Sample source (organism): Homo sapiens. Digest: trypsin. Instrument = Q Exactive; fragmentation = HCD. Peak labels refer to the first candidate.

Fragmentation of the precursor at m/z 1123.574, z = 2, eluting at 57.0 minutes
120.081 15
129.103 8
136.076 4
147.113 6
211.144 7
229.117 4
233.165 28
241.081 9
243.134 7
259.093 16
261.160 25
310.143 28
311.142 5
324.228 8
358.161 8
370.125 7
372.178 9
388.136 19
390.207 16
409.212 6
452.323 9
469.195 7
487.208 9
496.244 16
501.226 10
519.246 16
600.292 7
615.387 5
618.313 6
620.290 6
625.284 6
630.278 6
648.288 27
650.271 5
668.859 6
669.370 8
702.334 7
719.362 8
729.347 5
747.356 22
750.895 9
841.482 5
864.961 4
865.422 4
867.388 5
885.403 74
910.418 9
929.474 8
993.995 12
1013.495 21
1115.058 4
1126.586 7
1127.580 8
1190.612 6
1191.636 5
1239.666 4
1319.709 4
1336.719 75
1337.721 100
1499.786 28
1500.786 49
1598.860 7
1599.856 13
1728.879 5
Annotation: y1 +K at 147.113, y2 +M[Dioxidation] at 310.143, y3 +V at 409.212, y4 +S at 496.244, y5 +E at 625.284, y7 +PY at 885.403, y8 +K at 1013.495, y9 +L at 1126.586, y10 +L at 1239.666, y11 +P at 1336.719, y11++ at 668.859, y12 +Y at 1499.786, y13 +V at 1598.860, b2 +FL at 261.160, b3 +E at 390.207, b4 +E at 519.246, b5 +E at 648.288, b6 +V at 747.356, b7 +Y at 910.418, y1-H2O at 129.103, y7-H2O at 867.388, b5-H2O at 630.278, b6-H2O at 729.347, a2 at 233.165, a5 at 620.290, a6 at 719.362, precursor-NH3++ at 1115.058, PL internal at 211.144, EV internal at 229.117, EE-H2O internal at 241.081, LE internal at 243.134, EE internal at 259.093, PLL internal at 324.228, EEV internal at 358.161, EEE-H2O internal at 370.125, LEE internal at 372.178, EEE internal at 388.136, PLLK internal at 452.323, F immonium at 120.081, Y immonium at 136.076, y9 M+1 at 1127.580, y11 M+1 at 1337.721, y12 M+1 at 1500.786
First choice: FLEEEVYPLLKPYESVM[Dioxidation]K (0.90)
PTMs: dioxidation on M17 | Elemental formula: C105H160N20O32S | Bond coverage: 15 of 17 | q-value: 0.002 | Protein: Adenylosuccinate lyase (ADSL, P30566) | Residues the ladder does not order: F1-L2, P12-Y13